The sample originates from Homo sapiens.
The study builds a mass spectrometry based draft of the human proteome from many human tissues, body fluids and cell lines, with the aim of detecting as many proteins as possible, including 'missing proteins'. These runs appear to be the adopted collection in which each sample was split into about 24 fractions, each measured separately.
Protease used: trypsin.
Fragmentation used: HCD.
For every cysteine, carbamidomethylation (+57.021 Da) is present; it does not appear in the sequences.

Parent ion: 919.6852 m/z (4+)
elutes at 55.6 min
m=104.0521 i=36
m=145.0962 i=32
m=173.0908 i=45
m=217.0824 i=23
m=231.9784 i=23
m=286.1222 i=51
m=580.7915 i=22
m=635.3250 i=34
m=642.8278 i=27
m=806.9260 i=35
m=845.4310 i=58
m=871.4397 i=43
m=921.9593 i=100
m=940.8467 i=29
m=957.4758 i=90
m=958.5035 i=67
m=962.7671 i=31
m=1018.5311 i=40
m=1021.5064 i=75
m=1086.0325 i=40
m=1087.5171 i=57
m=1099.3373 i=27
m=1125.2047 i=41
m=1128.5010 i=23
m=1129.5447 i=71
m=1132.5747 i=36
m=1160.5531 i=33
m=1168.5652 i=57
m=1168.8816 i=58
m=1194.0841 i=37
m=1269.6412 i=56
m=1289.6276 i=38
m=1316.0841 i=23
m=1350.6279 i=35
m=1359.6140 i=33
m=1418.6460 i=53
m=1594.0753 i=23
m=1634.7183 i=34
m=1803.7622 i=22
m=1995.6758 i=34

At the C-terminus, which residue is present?
K (lysine).

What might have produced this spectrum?
- ATMLGRTNISDEESEQATEMLVHNAQNLMQSVK [99%]

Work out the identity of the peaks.
104.0521 imm. M
145.0962 a2
173.0908 b2
217.0824 internal-ES
286.1222 b3-H2O
580.7915 b11++
635.3250 y11++
806.9260 y14++
845.4310 b8
871.4397 y15++
921.9593 y16++
957.4758 y17++
958.5035 b9
1018.5311 y9
1021.5064 y18++
1086.0325 y19++
1129.5447 y20++
1132.5747 y10
1160.5531 b11
1168.5652 y31+++
1194.0841 y21++
1269.6412 y11
1289.6276 b12
1316.0841 y23++
1350.6279 y24-H2O++
1359.6140 y24++
1418.6460 b13
1634.7183 b15

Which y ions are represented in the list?
y9, y10, y11, y14, y15, y16, y17, y18, y19, y20, y21, y23, y24 and y31.

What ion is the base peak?
Identity of m/z 921.9593: y16++ - the last 16 residues (TEMLVHNAQNLMQSVK), charge 2+.

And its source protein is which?
Vinculin (VCL, P18206), residues 1071 to 1103.

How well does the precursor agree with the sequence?
Theory gives m/z 919.6907; the error is then -6.0 ppm.